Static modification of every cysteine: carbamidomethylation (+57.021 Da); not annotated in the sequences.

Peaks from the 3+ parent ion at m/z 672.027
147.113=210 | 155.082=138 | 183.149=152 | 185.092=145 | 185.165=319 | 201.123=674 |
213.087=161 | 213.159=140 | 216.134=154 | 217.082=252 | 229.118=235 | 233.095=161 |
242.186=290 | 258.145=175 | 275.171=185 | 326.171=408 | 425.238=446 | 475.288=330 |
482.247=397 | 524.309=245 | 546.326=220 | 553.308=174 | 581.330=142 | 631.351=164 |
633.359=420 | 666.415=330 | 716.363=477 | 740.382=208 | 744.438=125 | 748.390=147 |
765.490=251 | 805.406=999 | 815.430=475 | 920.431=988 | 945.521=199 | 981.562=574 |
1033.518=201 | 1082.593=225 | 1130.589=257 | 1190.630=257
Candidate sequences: {"IKPDIVVTDLDGDSASLQK": 0.99}
Calculated mass: 2013.0630 Da; Intensity explained: 69%; Backbone bonds with an ion: 12 of 18; Neutral mass: 2013.059 Da
Peak identities:
* 147.113 = y1
* 185.092 = internal-PD-CO
* 185.165 = internal-IV-CO
* 201.123 = internal-VT
* 213.087 = internal-PD
* 213.159 = internal-IV
* 217.082 = internal-TD
* 229.118 = internal-DI
* 242.186 = b2
* 258.145 = y2-NH3
* 275.171 = y2
* 326.171 = internal-PDI
* 425.238 = internal-PDIV
* 475.288 = y4
* 524.309 = internal-PDIVV
* 546.326 = y5
* 633.359 = y6
* 666.415 = b6
* 748.390 = y7
* 765.490 = b7
* 805.406 = y8
* 920.431 = y9
* 981.562 = b9
* 1033.518 = y10

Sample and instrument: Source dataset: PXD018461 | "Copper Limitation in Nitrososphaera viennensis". Sampled organism(s): Nitrososphaera viennensis EN76. Sample conditions: strain: EN76; material: cells; treatment: copper limitation (TETA chelator); time: 13 days; extract: TRIzol protein extract. The peptides result from digestion with trypsin. Note that the instrument was Q Exactive Plus. Processing: isotope clusters collapsed and converted to charge 1; other peaks left as measured.